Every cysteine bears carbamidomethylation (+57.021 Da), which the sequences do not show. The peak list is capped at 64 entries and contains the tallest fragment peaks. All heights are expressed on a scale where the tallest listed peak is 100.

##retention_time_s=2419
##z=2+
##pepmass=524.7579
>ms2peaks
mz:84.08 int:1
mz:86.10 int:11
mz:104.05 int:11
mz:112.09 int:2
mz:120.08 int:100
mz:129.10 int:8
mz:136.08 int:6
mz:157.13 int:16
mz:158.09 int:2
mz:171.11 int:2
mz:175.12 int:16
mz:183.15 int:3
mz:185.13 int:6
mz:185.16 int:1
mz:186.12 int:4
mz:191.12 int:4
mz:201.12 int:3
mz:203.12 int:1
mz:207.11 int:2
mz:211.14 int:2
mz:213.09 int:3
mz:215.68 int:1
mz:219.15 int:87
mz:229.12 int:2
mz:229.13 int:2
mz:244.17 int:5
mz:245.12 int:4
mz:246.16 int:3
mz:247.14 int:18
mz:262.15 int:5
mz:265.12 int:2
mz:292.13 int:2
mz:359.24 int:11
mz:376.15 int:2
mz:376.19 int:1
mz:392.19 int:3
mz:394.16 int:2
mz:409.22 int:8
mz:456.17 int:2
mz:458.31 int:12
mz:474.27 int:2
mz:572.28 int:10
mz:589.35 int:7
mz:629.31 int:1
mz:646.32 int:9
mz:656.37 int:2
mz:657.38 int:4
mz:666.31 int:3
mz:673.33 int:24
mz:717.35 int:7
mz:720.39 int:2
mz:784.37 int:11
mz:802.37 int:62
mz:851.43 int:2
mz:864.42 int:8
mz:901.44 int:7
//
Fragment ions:
y1: 175.12
y2: 262.15
y3: 409.22
y4: 572.28
y5: 673.33
y6: 802.37
y7: 901.44
b2: 247.14
y1-NH3: 158.09
y2-NH3: 245.12
y3-NH3: 392.19
y6-H2O: 784.37
a2: 219.15
TY internal: 265.12
Imm-R-NH3: 112.09
Imm-F: 120.08
Imm-Y: 136.08
Assignment: FVETYFSR (99%)
PTMs: none
Chemical formula: C50H69N11O14
Theoretical neutral mass: 1047.5025 Da
Precursor error: -1.2 ppm
Intensity explained: 68%
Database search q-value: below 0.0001
Organism: Frankia alni
Residues whose order the peaks leave open: none

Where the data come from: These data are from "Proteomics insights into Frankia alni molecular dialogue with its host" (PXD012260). organism=Frankia alni ACN14a. Proteins briefly run into SDS-PAGE, excised as a single band, trypsin-digested; peptides analysed by nanoLC-MS/MS on a Q Exactive HF. Conditions of this sample: strain: ACN14a. Cleaved with trypsin.